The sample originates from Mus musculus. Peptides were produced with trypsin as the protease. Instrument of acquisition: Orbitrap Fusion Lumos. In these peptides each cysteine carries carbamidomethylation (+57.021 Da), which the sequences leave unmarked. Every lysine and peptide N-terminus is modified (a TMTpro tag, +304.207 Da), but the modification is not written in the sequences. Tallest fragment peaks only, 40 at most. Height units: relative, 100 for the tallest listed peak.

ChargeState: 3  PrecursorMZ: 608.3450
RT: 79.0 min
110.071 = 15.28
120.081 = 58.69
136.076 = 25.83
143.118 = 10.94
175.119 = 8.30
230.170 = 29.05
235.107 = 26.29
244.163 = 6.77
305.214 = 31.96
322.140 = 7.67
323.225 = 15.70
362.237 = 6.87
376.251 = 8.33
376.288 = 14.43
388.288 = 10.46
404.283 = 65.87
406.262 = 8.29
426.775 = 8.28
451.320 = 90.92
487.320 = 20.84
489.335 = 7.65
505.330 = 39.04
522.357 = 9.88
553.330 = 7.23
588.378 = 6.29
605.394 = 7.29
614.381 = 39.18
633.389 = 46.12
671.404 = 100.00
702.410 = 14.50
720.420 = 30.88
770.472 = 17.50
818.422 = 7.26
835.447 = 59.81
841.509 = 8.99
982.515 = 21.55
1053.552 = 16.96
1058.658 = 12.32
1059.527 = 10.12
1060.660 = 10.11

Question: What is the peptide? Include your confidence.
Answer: VTQSN[+0.9840]FAVGYK
Confidence in the match: almost certain, 99%

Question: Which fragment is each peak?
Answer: imm F 120.081 | imm Y 136.076 | whole tag 305.214 | a1 376.288 | b1 404.283 | y1 451.320 | b2-H2O 487.320 | b2 505.330 | a3 605.394 | y2 614.381 | b3 633.389 | y3 671.404 | b4-H2O 702.410 | b4 720.420 | y4 770.472 | b5-NH3 818.422 | b5 835.447 | y5 841.509 | b6 982.515 | b7 1053.552